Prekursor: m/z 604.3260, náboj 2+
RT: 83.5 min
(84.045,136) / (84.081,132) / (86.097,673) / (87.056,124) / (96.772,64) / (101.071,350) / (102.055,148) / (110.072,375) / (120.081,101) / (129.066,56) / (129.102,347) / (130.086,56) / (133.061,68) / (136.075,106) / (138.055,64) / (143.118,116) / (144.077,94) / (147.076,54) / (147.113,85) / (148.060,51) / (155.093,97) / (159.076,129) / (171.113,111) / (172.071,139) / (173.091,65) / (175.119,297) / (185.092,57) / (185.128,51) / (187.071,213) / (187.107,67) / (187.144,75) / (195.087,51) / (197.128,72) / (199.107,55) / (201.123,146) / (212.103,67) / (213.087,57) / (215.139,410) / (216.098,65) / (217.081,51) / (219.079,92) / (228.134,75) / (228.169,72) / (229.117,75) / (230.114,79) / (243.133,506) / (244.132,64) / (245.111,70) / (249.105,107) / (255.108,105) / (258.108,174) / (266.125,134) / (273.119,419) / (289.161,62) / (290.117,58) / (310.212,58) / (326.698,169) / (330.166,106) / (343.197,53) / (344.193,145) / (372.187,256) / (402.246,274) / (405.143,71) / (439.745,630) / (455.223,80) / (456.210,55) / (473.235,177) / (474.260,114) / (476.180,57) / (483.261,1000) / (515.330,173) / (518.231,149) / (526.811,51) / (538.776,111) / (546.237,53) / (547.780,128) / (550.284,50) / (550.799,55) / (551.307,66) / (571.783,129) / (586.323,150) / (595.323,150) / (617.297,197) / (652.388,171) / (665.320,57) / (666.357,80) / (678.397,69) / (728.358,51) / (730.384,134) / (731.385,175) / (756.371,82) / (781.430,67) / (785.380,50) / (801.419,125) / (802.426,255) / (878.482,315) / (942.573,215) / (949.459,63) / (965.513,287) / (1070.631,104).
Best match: LESPEHIGAVR
ID confidence: 99%
PTMs: none; Formula: C52H86N16O17; Theoretical neutral mass: 1206.6357 Da; Matched intensity: 48%; Cleavages seen: 8 of 10; Neutral mass: 1206.637 Da; Stretches of unproven order: G8-V10
Explained peaks:
| m/z | ion |
|---|---|
| 84.05 | immonium E-H2O |
| 86.10 | immonium L/I |
| 101.07 | internal GA-CO |
| 102.06 | immonium E |
| 110.07 | immonium H |
| 129.07 | internal GA |
| 143.12 | internal IG-CO |
| 171.11 | internal IG |
| 175.12 | y1 |
| 185.09 | internal SP |
| 215.14 | a2 |
| 217.08 | internal ES |
| 228.13 | internal GAV |
| 243.13 | b2 |
| 326.70 | y6++ |
| 330.17 | b3 |
| 402.25 | y4 |
| 439.75 | y8++ |
| 474.26 | y9-H2O++ |
| 483.26 | y9++ |
| 515.33 | y5 |
| 538.78 | y10-H2O++ |
| 547.78 | y10++ |
| 595.32 | precursor-H2O++ |
| 652.39 | y6 |
| 781.43 | y7 |
| 878.48 | y8 |
| 965.51 | y9 |

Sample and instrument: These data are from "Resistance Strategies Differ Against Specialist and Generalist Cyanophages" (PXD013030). Proteins were digested with trypsin. MS instrument: Q Exactive | fragmentation: HCD.